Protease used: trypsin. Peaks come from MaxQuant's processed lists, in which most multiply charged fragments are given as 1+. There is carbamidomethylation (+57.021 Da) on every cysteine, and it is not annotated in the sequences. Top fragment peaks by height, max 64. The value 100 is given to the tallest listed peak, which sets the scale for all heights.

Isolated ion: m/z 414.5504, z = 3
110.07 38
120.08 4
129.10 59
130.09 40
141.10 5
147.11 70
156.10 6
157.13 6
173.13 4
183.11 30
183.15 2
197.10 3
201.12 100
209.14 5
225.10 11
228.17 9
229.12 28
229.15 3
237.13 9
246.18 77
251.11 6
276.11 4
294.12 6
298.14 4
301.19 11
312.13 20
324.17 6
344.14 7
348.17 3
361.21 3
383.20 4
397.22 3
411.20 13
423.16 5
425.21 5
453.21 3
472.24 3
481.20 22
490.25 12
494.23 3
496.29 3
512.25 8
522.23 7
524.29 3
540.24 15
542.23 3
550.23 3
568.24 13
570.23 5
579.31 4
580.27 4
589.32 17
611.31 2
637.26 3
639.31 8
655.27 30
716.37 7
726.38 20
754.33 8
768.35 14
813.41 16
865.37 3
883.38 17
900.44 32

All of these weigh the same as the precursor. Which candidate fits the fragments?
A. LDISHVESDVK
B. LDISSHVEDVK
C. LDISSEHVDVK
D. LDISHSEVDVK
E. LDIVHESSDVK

B = LDISSHVEDVK. The matched b and y ions number 6 for A, 9 for B, 7 for C, 7 for D and 5 for E.

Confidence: 0.99
Identified fragments:
immonium H 110.07
y1-H2O 129.10
y1-NH3 130.09
y1 147.11
internal-SH-CO 197.10
a2 201.12
internal-HV-CO 209.14
internal-SH 225.10
y2-H2O 228.17
b2 229.12
y2-NH3 229.15
internal-HV 237.13
y2 246.18
internal-SSH-H2O 294.12
internal-SSH 312.13
internal-SHV 324.17
internal-VED 344.14
y3 361.21
internal-SSHV 411.20
internal-ISSH 425.21
internal-SHVE 453.21
y4-H2O 472.24
internal-HVED 481.20
y4 490.25
y5 589.32
y6 726.38
y7 813.41
y8 900.44